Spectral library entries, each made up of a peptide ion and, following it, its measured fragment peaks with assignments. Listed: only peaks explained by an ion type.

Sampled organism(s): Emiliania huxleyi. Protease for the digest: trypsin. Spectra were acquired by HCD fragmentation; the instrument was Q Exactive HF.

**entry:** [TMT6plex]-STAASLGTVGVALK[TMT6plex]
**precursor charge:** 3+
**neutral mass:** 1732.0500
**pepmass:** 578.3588
#	m/z (Th)	Relative [%]	Annotation
1	230.17	82.0	tag ion
2	317.20	7.5	b1
3	376.28	100.0	y1
4	418.25	5.5	b2
5	489.29	9.9	b3
6	489.36	36.2	y2
7	543.37	7.2	y3-NH3
8	560.32	17.2	b4
9	560.40	27.7	y3
10	629.35	21.9	b5-H2O
11	647.36	30.0	b5
12	659.46	4.4	y4
13	716.49	11.3	y5
14	742.43	5.2	b6-H2O
15	760.44	5.1	b6
16	817.46	6.4	b7
17	900.50	13.5	b8-H2O
Match confidence: secure, 99%

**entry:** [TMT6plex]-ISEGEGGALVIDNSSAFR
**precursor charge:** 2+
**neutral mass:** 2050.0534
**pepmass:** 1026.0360
#	m/z (Th)	Relative [%]	Annotation
1	112.09	1.6	immonium R-NH3
2	120.08	9.7	immonium F
3	157.11	1.3	y1-H2O
4	158.09	8.2	y1-NH3
5	169.06	1.3	EG-H2O internal
6	175.12	14.2	y1
7	187.07	1.2	EG internal
8	202.08	1.5	NS internal
9	230.17	100.0	tag ion
10	305.16	8.2	y2-NH3
11	315.26	28.0	a1
12	322.19	3.4	y2
13	343.25	24.7	b1
14	393.22	3.1	y3
15	402.29	2.7	a2
16	412.28	4.4	b2-H2O
17	430.29	10.0	b2
18	463.23	1.5	y4-NH3
19	480.26	3.2	y4
20	531.33	5.6	a3
21	541.32	1.6	b3-H2O
22	559.33	9.7	b3
23	567.29	3.4	y5
24	616.35	5.5	b4
25	663.32	3.4	y6-H2O
26	664.31	6.5	y6-NH3
27	681.33	33.3	y6
28	717.40	4.2	a5
29	745.40	5.4	b5
30	796.36	1.6	y7
31	859.44	6.4	b7
32	902.48	4.0	a8
33	909.44	3.2	y8
34	930.47	14.4	b8
35	1008.52	1.6	y9
36	1015.56	1.3	a9
37	1017.03	1.2	precursor-H2O++
38	1043.56	10.4	b9
39	1142.62	3.6	b10
40	1306.68	2.8	y13
41	1370.74	1.3	b12
42	1492.74	1.4	y15
Match confidence: secure, 99%

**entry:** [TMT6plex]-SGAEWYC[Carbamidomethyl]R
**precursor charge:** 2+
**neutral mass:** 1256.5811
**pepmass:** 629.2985
#	m/z (Th)	Relative [%]	Annotation
1	112.09	4.3	immonium R-NH3
2	133.04	7.2	immonium C(cam)
3	136.08	26.4	immonium Y
4	158.09	15.9	y1-NH3
5	159.09	24.7	immonium W
6	175.12	50.3	y1
7	230.17	100.0	tag ion
8	289.21	6.0	a1
9	317.20	7.6	b1
10	318.12	12.4	y2-NH3
11	335.15	3.7	y2
12	374.22	6.1	b2
13	417.27	7.3	a3
14	445.26	14.3	b3
15	481.19	4.2	y3-NH3
16	546.31	9.4	a4
17	574.30	33.3	b4
18	684.29	7.9	y4
19	732.39	5.1	a5
20	760.38	7.1	b5
21	895.45	3.2	a6
22	923.45	3.7	b6
23	941.39	2.7	y7
Match confidence: secure, 99%

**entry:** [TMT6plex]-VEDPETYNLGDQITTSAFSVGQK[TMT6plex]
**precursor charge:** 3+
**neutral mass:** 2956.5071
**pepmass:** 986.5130
#	m/z (Th)	Relative [%]	Annotation
1	101.07	5.8	immonium Q
2	120.08	14.6	immonium F
3	136.08	43.3	immonium Y
4	173.06	6.7	GD internal
5	185.09	10.0	DP-CO internal
6	187.11	3.4	SV internal
7	197.13	8.4	IT-H2O internal
8	200.14	10.5	NL-CO internal
9	213.09	2.9	DP internal
10	215.14	2.6	IT internal
11	227.10	2.8	PE internal
12	228.13	6.5	NL internal
13	230.17	83.4	tag ion
14	244.09	9.1	DQ internal
15	278.11	12.7	YN internal
16	301.11	3.1	GDQ internal
17	301.24	5.9	a1
18	329.24	9.6	b1
19	376.28	87.3	y1
20	391.20	2.7	YNL internal
21	400.18	5.3	NLGD internal
22	414.20	5.8	LGDQ internal
23	430.29	5.4	a2
24	458.28	11.5	b2
25	486.32	2.6	y2-H2O
26	487.31	7.8	y2-NH3
27	504.33	18.6	y2
28	561.36	100.0	y3
29	573.31	74.0	b3
30	660.42	22.9	y4
31	670.36	2.9	b4
32	747.46	20.7	y5
33	799.40	15.4	b5
34	882.44	19.2	b6-H2O
35	894.52	18.0	y6
36	900.45	14.2	b6
37	965.56	7.6	y7
38	1045.50	2.7	b7-H2O
39	1177.56	3.4	b8
Match confidence: secure, 99%